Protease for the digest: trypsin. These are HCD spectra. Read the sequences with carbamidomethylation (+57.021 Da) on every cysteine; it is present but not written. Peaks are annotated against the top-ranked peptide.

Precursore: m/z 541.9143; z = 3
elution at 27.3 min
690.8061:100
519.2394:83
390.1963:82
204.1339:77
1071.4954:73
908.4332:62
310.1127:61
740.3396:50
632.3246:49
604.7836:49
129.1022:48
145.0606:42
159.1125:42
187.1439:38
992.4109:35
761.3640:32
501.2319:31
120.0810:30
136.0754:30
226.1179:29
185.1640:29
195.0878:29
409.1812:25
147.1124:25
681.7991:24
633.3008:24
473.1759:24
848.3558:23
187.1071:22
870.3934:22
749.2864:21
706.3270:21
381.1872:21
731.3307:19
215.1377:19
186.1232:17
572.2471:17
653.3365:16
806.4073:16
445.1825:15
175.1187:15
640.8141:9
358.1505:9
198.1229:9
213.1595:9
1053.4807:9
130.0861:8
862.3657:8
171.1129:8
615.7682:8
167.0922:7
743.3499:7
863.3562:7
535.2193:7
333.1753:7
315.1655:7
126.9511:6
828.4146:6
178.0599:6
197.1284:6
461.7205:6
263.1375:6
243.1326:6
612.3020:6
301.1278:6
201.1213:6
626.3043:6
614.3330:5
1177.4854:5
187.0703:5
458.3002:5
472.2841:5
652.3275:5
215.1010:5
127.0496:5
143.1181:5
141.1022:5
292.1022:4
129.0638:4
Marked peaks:
m/z 147.1124: y1 +K
m/z 204.1339: y2 +G
m/z 333.1753: y3 +E
m/z 167.0922: y3++
m/z 390.1963: y4 +G
m/z 519.2394: y5 +E
m/z 632.3246: y6 +I
m/z 761.3640: y7 +E
m/z 381.1872: y7++
m/z 908.4332: y8 +F
m/z 1071.4954: y9 +Y
m/z 604.7836: y10++ +H
m/z 690.8061: y12++ +N(deam)G
m/z 740.3396: y13++ +V
m/z 145.0606: b2 +GS
m/z 992.4109: b9
m/z 129.1022: y1-H2O
m/z 130.0861: y1-NH3
m/z 186.1232: y2-H2O
m/z 187.1071: y2-NH3
m/z 315.1655: y3-H2O
m/z 501.2319: y5-H2O
m/z 743.3499: y7-H2O
m/z 1053.4807: y9-H2O
m/z 681.7991: y12-H2O++
m/z 731.3307: y13-H2O++
m/z 127.0496: b2-H2O
m/z 226.1179: b3-H2O
m/z 535.2193: b6-H2O
m/z 187.0703: internal-EG
m/z 195.0878: internal-GH
m/z 215.1010: internal-VN(deam)
m/z 215.1377: internal-EI-CO
m/z 243.1326: internal-EI
m/z 301.1278: internal-HY
m/z 310.1127: internal-N(deam)GH
m/z 358.1505: internal-GHY
m/z 409.1812: internal-VN(deam)GH
m/z 473.1759: internal-N(deam)GHY
m/z 120.0810: Imm-F
m/z 136.0754: Imm-Y
Best hit: GSVN(deam)GHYFEIEGEGK
Assignment confidence: 0.98
Formula: C71H102N18O26; Precursor mass error: -0.1 ppm; Intensity explained: 74%; Bond coverage: 12 of 14; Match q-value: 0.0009; Observed mass: 1622.721 Da; Stretches of unproven order: G1-S2, N4-G5